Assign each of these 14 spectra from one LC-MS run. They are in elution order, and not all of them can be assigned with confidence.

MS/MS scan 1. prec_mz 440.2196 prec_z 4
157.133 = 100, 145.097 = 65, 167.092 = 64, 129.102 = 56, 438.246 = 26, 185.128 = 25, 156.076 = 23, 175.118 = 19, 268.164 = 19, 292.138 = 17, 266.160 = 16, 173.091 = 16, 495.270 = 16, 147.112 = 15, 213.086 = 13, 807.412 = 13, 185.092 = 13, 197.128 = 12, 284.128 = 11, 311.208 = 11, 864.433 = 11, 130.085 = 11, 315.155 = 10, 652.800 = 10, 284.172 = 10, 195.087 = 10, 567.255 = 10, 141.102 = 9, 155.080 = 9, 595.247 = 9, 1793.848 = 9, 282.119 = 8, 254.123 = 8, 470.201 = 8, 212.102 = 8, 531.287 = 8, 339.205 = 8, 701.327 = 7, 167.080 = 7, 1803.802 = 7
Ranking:
1. ALTAPDTSHPNGTPNHK | possible
2. ALTAPDTSH[+57.0215]PNGTPGHK | unlikely
3. ALTAPD[+57.0215]TSHPNGTPGHK | unlikely
Neutral mass: 1756.849 Da
Fragment assignments, assuming the first: 147.112 (y1), 284.172 (y2), 495.270 (y4), 864.433 (y8), 652.800 (y12++), 701.327 (y13++), 185.128 (b2), 129.102 (y1-H2O), 130.085 (y1-NH3), 266.160 (y2-H2O), 268.164 (b3-H2O), 339.205 (b4-H2O), 157.133 (a2)

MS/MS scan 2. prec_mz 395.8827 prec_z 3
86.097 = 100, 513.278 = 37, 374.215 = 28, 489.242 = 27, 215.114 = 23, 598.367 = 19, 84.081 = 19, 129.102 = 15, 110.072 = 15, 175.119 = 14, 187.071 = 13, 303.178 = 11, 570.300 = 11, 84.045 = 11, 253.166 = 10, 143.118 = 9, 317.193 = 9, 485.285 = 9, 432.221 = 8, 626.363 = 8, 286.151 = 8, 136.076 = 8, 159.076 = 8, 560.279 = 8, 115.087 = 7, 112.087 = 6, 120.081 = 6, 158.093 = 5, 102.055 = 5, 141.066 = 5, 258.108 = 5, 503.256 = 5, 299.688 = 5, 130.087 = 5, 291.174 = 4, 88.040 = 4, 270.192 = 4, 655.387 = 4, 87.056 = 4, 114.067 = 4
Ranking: unidentified
Neutral mass: 1184.626 Da

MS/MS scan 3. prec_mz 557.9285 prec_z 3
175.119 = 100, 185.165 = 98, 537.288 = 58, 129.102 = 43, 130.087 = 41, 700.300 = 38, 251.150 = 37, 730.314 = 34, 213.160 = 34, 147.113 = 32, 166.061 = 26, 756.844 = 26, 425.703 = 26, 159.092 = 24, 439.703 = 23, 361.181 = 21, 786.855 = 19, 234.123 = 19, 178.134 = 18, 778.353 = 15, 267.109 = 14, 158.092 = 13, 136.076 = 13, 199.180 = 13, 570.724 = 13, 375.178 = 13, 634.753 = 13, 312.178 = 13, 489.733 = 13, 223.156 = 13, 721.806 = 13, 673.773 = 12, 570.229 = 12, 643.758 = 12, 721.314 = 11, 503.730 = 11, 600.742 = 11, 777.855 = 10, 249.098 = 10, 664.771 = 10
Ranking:
1. VLLEQQEQEPQHR + a calcium ion in place of two protons (+37.947 Da) (site open) | probable
Neutral mass: 1670.764 Da
Fragment assignments: 175.119 (y1), 312.178 (y2), 537.288 (y4), 673.773 (y10++), 730.314 (y11++), 786.855 (y12++), 213.160 (b2), 158.092 (y1-NH3), 664.771 (y10-H2O++), 721.314 (y11-H2O++), 721.806 (y11-NH3++), 777.855 (y12-H2O++), 185.165 (a2), 778.353 (y12-H2O++ isotope)

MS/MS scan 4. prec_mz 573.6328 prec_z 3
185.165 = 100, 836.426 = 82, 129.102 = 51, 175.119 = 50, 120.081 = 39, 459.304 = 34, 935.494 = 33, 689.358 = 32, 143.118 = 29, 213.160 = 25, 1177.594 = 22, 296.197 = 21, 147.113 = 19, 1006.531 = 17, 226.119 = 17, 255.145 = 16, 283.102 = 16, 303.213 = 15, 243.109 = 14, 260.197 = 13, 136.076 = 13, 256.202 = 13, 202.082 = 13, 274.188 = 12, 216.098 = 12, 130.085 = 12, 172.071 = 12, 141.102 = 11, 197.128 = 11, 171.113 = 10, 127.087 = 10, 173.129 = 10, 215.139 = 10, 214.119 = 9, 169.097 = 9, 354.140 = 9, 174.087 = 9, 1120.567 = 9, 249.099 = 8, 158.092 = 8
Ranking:
1. IVNSQGNAVFDDK[+57.0215]VR | probable
Monoisotopic mass: 1717.8747 Da; Precursor error: +1.1 ppm; Intensity explained: 67%; Neutral mass: 1717.877 Da
Fragment assignments: 175.119 (y1), 274.188 (y2), 459.304 (y3), 689.358 (y5), 836.426 (y6), 935.494 (y7), 1006.531 (y8), 1120.567 (y9), 1177.594 (y10), 213.160 (b2), 158.092 (y1-NH3), 185.165 (a2), 143.118 (int(AV-CO)), 171.113 (int(AV)), 172.071 (int(GN)), 174.087 (int(NS-CO)), 202.082 (int(NS)), 214.119 (int(VN)), 216.098 (int(SQ)), 243.109 (int(GNA)), 120.081 (immonium F)

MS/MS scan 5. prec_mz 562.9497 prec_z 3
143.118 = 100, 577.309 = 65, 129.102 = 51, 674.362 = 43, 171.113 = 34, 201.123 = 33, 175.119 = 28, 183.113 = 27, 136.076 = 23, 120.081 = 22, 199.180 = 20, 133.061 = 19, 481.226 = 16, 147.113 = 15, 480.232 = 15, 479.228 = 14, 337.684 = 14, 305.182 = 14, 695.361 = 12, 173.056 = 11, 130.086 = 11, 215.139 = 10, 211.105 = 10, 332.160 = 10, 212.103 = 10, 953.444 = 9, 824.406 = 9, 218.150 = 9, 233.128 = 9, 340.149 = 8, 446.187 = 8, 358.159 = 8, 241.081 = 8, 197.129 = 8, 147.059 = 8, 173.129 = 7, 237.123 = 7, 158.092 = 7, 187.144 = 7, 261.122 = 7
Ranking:
1. EVELKN[+0.9840]DSPPPYAAR | likely
Neutral mass: 1685.827 Da
Fragment assignments: 175.119 (y1), 577.309 (y5), 674.362 (y6), 337.684 (y6++), 358.159 (b3), 158.092 (y1-NH3), 211.105 (b2-H2O), 340.149 (b3-H2O), 201.123 (a2), 332.160 (int(PYA)), 446.187 (int(KN[+0.9840]DS)), 136.076 (immonium Y)

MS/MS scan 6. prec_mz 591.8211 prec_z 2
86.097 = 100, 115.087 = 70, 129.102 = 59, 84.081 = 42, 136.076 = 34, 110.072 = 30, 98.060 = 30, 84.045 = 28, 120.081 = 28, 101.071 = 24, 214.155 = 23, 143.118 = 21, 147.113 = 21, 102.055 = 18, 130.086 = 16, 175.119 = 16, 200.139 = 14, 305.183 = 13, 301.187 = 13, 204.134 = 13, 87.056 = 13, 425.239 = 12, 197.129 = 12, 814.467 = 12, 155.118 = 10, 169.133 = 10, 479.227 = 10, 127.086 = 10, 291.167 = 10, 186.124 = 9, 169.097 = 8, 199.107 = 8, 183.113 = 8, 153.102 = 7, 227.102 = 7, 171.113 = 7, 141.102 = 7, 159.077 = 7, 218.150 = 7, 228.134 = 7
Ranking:
1. AAPEPVLDVSGK | likely
Neutral mass: 1181.628 Da
Fragment assignments: 147.113 (y1), 204.134 (y2), 291.167 (y3), 814.467 (y8), 129.102 (y1-H2O), 130.086 (y1-NH3), 186.124 (y2-H2O), 115.087 (a2), 425.239 (int(PVLD)), 84.045 (immonium E-H2O), 84.081 (immonium K-NH3), 86.097 (immonium L/I), 102.055 (immonium E)

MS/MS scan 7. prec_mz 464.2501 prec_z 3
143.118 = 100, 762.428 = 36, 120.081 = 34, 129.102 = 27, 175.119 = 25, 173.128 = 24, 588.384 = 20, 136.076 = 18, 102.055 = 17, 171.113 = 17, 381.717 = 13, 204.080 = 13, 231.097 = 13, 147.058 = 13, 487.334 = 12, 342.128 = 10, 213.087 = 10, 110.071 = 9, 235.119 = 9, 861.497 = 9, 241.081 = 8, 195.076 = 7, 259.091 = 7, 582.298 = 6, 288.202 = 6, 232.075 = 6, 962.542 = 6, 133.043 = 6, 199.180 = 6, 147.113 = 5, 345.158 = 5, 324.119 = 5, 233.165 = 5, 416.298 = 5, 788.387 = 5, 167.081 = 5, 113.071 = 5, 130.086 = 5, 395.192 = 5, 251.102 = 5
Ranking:
1. GLEETIC[+57.0215]TAKLR | confident
Monoisotopic mass: 1389.7286 Da; Precursor error: -0.1 ppm; Intensity explained: 41%; Neutral mass: 1389.728 Da
Fragment assignments: 175.119 (y1), 288.202 (y2), 416.298 (y3), 487.334 (y4), 588.384 (y5), 861.497 (y7), 962.542 (y8), 171.113 (b2), 143.118 (a2), 102.055 (immonium E), 133.043 (immonium C(cam))

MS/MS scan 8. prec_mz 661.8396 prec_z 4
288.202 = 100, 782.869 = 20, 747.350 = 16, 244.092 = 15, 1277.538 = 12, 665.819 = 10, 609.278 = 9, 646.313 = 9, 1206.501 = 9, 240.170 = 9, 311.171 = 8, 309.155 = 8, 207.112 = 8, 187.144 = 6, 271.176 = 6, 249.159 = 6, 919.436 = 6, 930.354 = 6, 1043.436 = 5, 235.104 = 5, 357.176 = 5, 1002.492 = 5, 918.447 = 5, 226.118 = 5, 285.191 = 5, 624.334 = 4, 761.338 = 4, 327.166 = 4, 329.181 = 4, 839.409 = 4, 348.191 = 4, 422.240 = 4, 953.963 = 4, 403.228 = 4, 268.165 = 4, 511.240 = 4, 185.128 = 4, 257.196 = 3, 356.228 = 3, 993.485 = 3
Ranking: no confident match
Neutral mass: 2643.329 Da

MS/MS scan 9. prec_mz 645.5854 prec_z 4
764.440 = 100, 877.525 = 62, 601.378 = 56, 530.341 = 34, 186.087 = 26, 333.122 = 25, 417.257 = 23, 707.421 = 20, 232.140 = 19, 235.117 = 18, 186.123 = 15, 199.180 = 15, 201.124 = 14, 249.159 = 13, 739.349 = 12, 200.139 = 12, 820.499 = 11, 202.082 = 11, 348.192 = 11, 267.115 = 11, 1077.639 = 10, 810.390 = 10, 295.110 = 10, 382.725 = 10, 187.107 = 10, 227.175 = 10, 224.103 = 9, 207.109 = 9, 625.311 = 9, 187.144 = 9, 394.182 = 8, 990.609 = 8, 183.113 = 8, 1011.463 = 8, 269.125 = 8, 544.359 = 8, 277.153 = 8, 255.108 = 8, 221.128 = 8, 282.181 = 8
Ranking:
1. NAM[+15.9949]FVPHYNLNANSIIYALK[+57.0215]GR | unlikely
2. NAM[+15.9949]FVPHYNLNANSILYALK[+57.0215]GR | unlikely
Neutral mass: 2578.312 Da
Fragment assignments, assuming the first: 232.140 (y2), 417.257 (y3), 530.341 (y4), 601.378 (y5), 764.440 (y6), 382.725 (y6++), 877.525 (y7), 990.609 (y8), 1077.639 (y9), 186.087 (b2), 333.122 (b3), 269.125 (b3-CH4SO), 183.113 (int(SI-H2O)), 199.180 (int(II-CO)), 201.124 (int(SI)), 202.082 (int(NS)), 227.175 (int(II)), 235.117 (int(PH)), 249.159 (int(IY-CO)), 267.115 (int(M[+15.9949]F-CO)), 277.153 (int(IY)), 295.110 (int(M[+15.9949]F)), 348.192 (int(IYA)), 394.182 (int(M[+15.9949]FV)), 625.311 (int(PHYNL)), 739.349 (int(PHYNLN))

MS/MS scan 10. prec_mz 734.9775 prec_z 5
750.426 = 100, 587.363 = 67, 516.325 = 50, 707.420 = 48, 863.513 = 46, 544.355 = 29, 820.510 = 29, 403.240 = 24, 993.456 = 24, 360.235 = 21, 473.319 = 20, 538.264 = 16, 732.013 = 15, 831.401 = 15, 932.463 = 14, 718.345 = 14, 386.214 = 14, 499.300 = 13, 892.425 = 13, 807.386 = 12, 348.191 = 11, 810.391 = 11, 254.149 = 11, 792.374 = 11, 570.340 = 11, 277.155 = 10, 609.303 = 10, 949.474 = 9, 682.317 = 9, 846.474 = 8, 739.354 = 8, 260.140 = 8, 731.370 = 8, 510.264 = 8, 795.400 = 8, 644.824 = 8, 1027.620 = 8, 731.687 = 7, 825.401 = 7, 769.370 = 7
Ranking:
1. LSAEHGSLHKNAM[+15.9949]FVPHYNLNANC[+57.0215]VIYTLKGR | unlikely
Neutral mass: 3669.851 Da
Fragment assignments: 360.235 (y3), 473.319 (y4), 538.264 (b5), 682.317 (b7), 795.400 (b8), 932.463 (b9), 254.149 (b3-H2O), 731.370 (prec-H2O^5)

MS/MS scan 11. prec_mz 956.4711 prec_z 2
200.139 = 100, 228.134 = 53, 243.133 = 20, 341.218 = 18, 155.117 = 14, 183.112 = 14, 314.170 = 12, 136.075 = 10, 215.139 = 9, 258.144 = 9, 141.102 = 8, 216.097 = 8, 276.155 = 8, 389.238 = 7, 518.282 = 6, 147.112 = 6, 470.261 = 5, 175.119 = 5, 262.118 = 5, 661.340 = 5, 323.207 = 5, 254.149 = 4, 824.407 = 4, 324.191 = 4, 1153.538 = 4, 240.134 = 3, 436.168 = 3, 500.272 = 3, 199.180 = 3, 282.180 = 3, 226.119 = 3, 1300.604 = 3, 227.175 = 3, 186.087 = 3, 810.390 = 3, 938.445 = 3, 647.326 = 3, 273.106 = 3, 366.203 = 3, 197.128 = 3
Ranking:
1. NILEAAFNTNYE[+14.0157]EIEK | probable
Monoisotopic mass: 1910.9262 Da; Precursor error: +0.8 ppm; Intensity explained: 82%; Neutral mass: 1910.928 Da
Fragment assignments: 147.112 (y1), 276.155 (y2), 389.238 (y3), 518.282 (y4), 661.340 (y5), 824.407 (y6), 938.445 (y7), 1153.538 (y9), 1300.604 (y10), 228.134 (b2), 341.218 (b3), 470.261 (b4), 258.144 (y2-H2O), 500.272 (y4-H2O), 323.207 (b3-H2O), 324.191 (b3-NH3), 200.139 (a2), 199.180 (int(IL-CO)), 215.139 (int(LE-CO)), 216.097 (int(NT)), 227.175 (int(IL)), 243.133 (int(LE)), 262.118 (int(FN)), 273.106 (int(E[+14.0157]E)), 314.170 (int(LEA)), 436.168 (int(YE[+14.0157]E)), 136.075 (immonium Y)

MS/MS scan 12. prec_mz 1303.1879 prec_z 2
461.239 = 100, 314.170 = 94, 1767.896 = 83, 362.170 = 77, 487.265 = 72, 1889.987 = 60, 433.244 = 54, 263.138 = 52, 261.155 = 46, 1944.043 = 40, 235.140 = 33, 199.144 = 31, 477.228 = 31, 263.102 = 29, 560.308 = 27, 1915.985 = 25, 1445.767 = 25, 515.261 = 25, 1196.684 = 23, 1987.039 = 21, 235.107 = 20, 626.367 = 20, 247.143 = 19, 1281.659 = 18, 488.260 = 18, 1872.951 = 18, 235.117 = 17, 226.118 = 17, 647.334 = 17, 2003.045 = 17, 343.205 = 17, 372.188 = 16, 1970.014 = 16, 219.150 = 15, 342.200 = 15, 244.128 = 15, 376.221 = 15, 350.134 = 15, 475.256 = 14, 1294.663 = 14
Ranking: no peptide assigned
Neutral mass: 2604.361 Da

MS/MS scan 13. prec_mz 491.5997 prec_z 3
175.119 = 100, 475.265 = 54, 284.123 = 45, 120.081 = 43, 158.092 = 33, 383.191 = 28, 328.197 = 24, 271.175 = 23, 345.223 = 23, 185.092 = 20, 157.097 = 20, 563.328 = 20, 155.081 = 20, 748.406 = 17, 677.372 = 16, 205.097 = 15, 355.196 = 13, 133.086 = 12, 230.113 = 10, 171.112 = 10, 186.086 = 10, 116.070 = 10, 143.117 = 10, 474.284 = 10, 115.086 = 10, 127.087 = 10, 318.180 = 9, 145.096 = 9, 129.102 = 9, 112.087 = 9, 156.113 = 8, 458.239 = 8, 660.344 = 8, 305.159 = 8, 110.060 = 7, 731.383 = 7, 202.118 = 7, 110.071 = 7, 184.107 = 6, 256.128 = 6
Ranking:
1. [+57.0215]-ATPGEVLANAFGLR | unlikely
Neutral mass: 1471.777 Da
Fragment assignments: 175.119 (y1), 345.223 (y3), 563.328 (y5), 677.372 (y6), 748.406 (y7), 230.113 (b2), 158.092 (y1-NH3), 271.175 (y2-NH3), 328.197 (y3-NH3), 474.284 (y4-H2O), 475.265 (y4-NH3), 660.344 (y6-NH3), 731.383 (y7-NH3), 202.118 (a2), 127.087 (int(PG-CO)), 143.117 (int(GL-CO)), 155.081 (int(PG)), 171.112 (int(GL)), 186.086 (int(AN)), 205.097 (int(FG)), 256.128 (int(TPG)), 284.123 (int(PGE)), 318.180 (int(FGL)), 383.191 (int(PGEV)), 112.087 (immonium R-NH3), 120.081 (immonium F)

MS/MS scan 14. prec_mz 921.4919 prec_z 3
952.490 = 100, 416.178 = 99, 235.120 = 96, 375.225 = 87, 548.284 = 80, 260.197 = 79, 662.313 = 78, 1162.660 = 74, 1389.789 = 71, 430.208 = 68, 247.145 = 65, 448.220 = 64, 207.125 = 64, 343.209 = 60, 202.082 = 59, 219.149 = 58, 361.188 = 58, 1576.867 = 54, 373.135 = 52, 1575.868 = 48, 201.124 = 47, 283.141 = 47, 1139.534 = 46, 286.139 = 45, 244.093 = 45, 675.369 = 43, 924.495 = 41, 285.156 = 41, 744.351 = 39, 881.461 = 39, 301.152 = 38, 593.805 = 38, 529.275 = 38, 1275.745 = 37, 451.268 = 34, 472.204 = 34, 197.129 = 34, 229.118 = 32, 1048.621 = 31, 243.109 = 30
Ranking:
1. LYRN[+0.9840]GIYAPHWNINANSLLYVIR via the M+1 peak | likely
Neutral mass: 2761.454 Da (M+1 peak)
Fragment assignments: 1048.621 (y9), 1162.660 (y10), 1275.745 (y11), 1389.789 (y12), 1575.868 (y13), 548.284 (b4), 881.461 (b7), 952.490 (b8), 593.805 (b10++), 924.495 (a8), 286.139 (int(N[+0.9840]GI)), 1576.867 (y13 isotope)

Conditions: The protease used was trypsin. Fragmentation was carried out by HCD.